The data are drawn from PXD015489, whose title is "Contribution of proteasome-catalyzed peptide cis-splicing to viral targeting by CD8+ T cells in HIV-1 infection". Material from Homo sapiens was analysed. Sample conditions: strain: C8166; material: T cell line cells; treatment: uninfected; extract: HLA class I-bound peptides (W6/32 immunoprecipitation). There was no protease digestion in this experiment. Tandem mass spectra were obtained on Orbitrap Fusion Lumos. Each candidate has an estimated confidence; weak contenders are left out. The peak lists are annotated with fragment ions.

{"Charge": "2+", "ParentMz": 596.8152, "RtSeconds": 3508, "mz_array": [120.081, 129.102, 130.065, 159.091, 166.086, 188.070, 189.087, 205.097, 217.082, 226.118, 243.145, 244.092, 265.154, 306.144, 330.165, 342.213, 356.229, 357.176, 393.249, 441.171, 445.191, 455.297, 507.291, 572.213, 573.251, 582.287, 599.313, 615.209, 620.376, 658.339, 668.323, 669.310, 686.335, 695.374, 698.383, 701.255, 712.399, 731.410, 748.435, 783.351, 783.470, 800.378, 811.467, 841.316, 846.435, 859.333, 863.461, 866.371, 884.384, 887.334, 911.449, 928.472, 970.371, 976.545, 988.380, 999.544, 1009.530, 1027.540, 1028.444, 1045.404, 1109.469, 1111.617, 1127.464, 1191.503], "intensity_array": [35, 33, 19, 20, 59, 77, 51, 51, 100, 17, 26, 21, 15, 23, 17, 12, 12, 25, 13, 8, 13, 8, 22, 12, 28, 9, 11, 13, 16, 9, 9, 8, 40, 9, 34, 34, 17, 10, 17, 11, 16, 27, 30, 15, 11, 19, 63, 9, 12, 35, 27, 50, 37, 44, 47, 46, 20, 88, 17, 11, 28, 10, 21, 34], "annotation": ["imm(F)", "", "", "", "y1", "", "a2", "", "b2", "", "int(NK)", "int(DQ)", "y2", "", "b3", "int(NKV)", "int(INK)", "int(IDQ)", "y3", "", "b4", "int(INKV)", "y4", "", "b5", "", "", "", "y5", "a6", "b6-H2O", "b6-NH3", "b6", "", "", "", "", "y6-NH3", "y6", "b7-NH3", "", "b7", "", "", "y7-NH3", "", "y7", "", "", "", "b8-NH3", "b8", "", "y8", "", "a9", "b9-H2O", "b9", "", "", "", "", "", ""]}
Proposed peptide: SEIDQINKVF - very high, 99%
Modifications: none
Chemical formula: C53H85N13O18
Theoretical neutral mass: 1191.6136 Da
Explained intensity: 57%
Bonds covered: 8 of 9
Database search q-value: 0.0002